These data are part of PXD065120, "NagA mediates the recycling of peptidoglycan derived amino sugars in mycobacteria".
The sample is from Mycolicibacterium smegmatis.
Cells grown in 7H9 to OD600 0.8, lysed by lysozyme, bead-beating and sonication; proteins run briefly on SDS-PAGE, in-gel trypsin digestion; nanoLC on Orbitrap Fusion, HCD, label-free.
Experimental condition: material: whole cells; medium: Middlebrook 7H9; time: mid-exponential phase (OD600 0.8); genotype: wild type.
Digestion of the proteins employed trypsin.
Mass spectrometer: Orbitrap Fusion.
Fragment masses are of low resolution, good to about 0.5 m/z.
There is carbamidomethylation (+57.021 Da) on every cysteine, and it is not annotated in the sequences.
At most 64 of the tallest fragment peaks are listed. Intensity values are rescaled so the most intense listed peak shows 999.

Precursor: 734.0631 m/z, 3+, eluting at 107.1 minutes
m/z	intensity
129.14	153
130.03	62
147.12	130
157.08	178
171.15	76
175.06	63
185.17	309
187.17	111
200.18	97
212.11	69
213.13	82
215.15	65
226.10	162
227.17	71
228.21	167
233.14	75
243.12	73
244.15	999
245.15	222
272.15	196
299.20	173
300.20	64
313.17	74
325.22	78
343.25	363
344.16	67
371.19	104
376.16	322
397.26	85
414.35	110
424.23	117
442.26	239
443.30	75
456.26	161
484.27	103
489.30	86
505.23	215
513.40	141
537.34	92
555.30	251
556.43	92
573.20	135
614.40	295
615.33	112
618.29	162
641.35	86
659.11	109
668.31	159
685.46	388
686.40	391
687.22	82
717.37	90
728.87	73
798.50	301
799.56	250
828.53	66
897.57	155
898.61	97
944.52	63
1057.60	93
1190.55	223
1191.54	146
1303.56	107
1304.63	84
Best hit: LADGSELPYDELVIATGLVPK
How sure: 0.99
Lower-ranked matches: nothing close
Modified residues: none | Molecular formula: C100H162N22O33 | Calculated monoisotopic mass: 2199.1675 Da | Mass error: +0.0 ppm | Matched intensity: 59% | Bond coverage: 14 of 20 | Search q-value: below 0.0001 | Taxon: Mycolicibacterium smegmatis | Neutral mass: 2199.167 Da
Peak assignments: 147.12 y1; 244.15 y2; 343.25 y3; 456.26 y4; 513.40 y5; 614.40 y6; 685.46 y7; 798.50 y8; 897.57 y9; 185.17 b2; 300.20 b3; 573.20 b6; 686.40 b7; 1190.55 b11; 1303.56 b12; 129.14 y1-H2O; 226.10 y2-H2O; 325.22 y3-H2O; 555.30 b6-H2O; 157.08 a2; 272.15 a3; 668.31 b7-H2O or y7-NH3; 556.43 b6-H2O isotope; 615.33 y6 isotope; 687.22 b7 isotope; 898.61 y9 isotope; 1191.54 b11 isotope; 1304.63 b12 isotope